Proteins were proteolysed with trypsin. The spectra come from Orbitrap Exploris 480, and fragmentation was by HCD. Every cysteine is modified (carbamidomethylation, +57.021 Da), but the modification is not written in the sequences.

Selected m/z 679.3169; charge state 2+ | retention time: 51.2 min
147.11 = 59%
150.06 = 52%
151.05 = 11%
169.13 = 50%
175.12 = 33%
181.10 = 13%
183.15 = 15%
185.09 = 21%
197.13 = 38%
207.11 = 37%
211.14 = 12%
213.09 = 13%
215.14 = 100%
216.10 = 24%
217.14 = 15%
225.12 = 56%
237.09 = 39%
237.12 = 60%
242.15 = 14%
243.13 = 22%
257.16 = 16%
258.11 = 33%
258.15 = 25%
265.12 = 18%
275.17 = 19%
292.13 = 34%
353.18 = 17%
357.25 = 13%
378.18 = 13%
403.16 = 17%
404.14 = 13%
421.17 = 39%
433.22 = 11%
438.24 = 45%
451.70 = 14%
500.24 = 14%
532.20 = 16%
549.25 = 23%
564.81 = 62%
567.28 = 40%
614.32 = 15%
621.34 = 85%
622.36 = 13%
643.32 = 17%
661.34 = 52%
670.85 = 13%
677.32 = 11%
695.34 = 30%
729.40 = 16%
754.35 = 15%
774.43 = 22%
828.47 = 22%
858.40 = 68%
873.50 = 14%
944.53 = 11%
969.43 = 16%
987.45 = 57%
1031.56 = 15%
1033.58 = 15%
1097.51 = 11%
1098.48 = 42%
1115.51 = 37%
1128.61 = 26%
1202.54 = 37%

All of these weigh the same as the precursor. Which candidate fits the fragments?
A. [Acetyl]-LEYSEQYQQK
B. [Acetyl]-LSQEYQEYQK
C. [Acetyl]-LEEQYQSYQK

[Acetyl]-LSQEYQEYQK (B). b and y ions matched to peaks: 3 for A, 11 for B and 4 for C.

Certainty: good
Marked peaks: 215.14: a2+; 858.40: y6+; 147.11: y1+; 987.45: y7+; 225.12: b2-H2O+; 438.24: y3+; 1098.48: y8-NH3+; 567.28: y4+; 421.17: internal QEY; 1202.54: y9+; 1115.51: y8+; 695.34: y5+; 258.15: y2-NH3+; 549.25: y8-H2O++; 243.13: b2+; 275.17: y2+; 353.18: b3-H2O+; 257.16: y2-H2O+; 500.24: b4+; 677.32: y5-H2O+